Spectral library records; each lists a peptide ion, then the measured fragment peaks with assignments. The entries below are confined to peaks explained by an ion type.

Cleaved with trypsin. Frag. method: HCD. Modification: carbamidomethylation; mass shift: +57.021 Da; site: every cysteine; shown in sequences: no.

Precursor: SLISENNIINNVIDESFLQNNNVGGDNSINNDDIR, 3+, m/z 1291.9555
mz 288.204 intensity 33 <y2>
mz 403.229 intensity 13 <y3>
mz 632.300 intensity 11 <y5>
mz 741.349 intensity 15 <b7-NH3>
mz 746.348 intensity 44 <y6>
mz 758.359 intensity 11 <b7>
mz 854.429 intensity 13 <b8-NH3>
mz 859.426 intensity 14 <y7>
mz 871.449 intensity 21 <b8>
mz 946.463 intensity 18 <y8>
mz 1060.513 intensity 21 <y9>
mz 1175.534 intensity 8 <y10>
mz 1232.567 intensity 18 <y11>
mz 1272.559 intensity 13 <y12-NH3>
mz 1289.579 intensity 100 <y12>
mz 1294.646 intensity 9 <b12-NH3>
mz 1311.704 intensity 10 <b12>
mz 1388.644 intensity 22 <y13>
mz 1502.703 intensity 10 <y14>
mz 1616.739 intensity 11 <y15>
mz 1730.774 intensity 16 <y16>
mz 1858.842 intensity 10 <y17>
Confidence: 99%

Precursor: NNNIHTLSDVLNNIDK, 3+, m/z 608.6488
mz 200.140 intensity 10 <internal NI-CO>
mz 203.067 intensity 7 <internal SD>
mz 212.067 intensity 31 <b2-NH3>
mz 228.134 intensity 20 <internal NI>
mz 229.094 intensity 51 <b2>
mz 239.115 intensity 12 <internal HT>
mz 251.151 intensity 9 <internal IH>
mz 262.141 intensity 37 <y2>
mz 342.177 intensity 23 <internal NNI>
mz 343.139 intensity 8 <b3>
mz 347.668 intensity 6 <b6 2+>
mz 375.226 intensity 14 <y3>
mz 472.240 intensity 6 <y4-NH3>
mz 489.270 intensity 21 <y4>
mz 505.241 intensity 8 <b9 2+>
mz 586.287 intensity 16 <y5-NH3>
mz 593.279 intensity 10 <b5>
mz 603.311 intensity 80 <y5>
mz 675.859 intensity 7 <y12-H2O 2+>
mz 676.345 intensity 12 <y12-NH3 2+>
mz 677.306 intensity 10 <b6-NH3>
mz 684.863 intensity 9 <y12 2+>
mz 694.330 intensity 13 <b6>
mz 699.368 intensity 7 <y6-NH3>
mz 716.395 intensity 100 <y6>
mz 815.463 intensity 22 <y7>
mz 930.484 intensity 17 <y8>
mz 991.467 intensity 7 <b9-H2O>
mz 992.445 intensity 27 <b9-NH3>
mz 1009.471 intensity 31 <b9>
mz 1017.525 intensity 36 <y9>
mz 1091.521 intensity 11 <b10-NH3>
mz 1108.554 intensity 10 <b10>
mz 1130.604 intensity 15 <y10>
mz 1231.658 intensity 16 <y11>
mz 1368.711 intensity 6 <y12>
Confidence: 99%

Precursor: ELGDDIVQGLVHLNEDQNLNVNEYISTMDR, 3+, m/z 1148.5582
mz 288.083 intensity 28 <internal GDD>
mz 397.169 intensity 11 <b4-H2O>
mz 401.166 intensity 24 <internal LGDD>
mz 512.197 intensity 53 <b5-H2O>
mz 522.236 intensity 14 <y4>
mz 530.210 intensity 15 <b5>
mz 609.269 intensity 68 <y5>
mz 625.285 intensity 29 <b6-H2O>
mz 722.349 intensity 35 <y6>
mz 870.421 intensity 11 <b8>
mz 885.413 intensity 43 <y7>
mz 1014.454 intensity 27 <y8>
mz 1023.487 intensity 33 <b10-NH3>
mz 1128.501 intensity 100 <y9>
mz 1153.038 intensity 15 <y19 2+>
mz 1227.581 intensity 47 <y10>
mz 1287.621 intensity 14 <y22 2+>
mz 1288.113 intensity 25 <y22 2+ M+1>
mz 1324.601 intensity 16 <y11-NH3>
mz 1341.604 intensity 67 <y11>
mz 1342.629 intensity 47 <y23-H2O 2+>
mz 1351.652 intensity 14 <y23 2+>
mz 1392.692 intensity 12 <y24-NH3 2+>
mz 1452.714 intensity 12 <b26-H2O 2+>
mz 1454.698 intensity 16 <y12>
mz 2054.915 intensity 16 <y17>
Confidence: 98%